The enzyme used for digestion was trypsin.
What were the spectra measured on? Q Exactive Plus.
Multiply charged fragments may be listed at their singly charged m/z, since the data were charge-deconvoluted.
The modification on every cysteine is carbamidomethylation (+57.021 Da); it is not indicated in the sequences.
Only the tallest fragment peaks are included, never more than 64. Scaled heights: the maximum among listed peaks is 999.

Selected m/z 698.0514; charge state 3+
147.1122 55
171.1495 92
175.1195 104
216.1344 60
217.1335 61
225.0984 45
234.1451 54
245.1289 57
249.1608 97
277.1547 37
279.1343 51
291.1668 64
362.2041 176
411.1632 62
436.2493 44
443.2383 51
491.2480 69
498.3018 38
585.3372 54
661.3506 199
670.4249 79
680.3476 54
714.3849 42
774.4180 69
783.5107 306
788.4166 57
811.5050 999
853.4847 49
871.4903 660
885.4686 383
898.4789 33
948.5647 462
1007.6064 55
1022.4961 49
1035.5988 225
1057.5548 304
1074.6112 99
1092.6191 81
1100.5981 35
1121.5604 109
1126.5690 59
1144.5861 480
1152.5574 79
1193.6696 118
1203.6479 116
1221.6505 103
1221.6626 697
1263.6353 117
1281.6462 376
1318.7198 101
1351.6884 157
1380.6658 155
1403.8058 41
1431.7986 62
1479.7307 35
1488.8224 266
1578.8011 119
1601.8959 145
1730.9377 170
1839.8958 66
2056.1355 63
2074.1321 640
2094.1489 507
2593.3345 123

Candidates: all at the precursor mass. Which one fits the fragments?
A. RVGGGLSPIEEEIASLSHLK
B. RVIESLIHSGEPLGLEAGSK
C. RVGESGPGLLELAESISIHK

It is B, RVIESLIHSGEPLGLEAGSK. The b and y ions that match come to 1 for A, 23 for B and 1 for C.

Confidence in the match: confident
Annotation:
y1: 147.1122
y2-18: 216.1344
internal HS: 225.0984
y2: 234.1451
y3: 291.1668
y4: 362.2041
internal HSGE: 411.1632
y9(2+): 436.2493
y5: 491.2480
b4: 498.3018
b5: 585.3372
y7: 661.3506
a7: 783.5107
b7: 811.5050
y9-18: 853.4847
y9: 871.4903
b8: 948.5647
a9: 1007.6064
b9: 1035.5988
y11: 1057.5548
b10-18: 1074.6112
b10: 1092.6191
y12-18: 1126.5690
y12: 1144.5861
a11: 1193.6696
b11-18: 1203.6479
b11: 1221.6626
y13-18: 1263.6353
y13: 1281.6462
b12: 1318.7198
a13: 1403.8058
b13: 1431.7986
b14: 1488.8224
b15: 1601.8959
b16: 1730.9377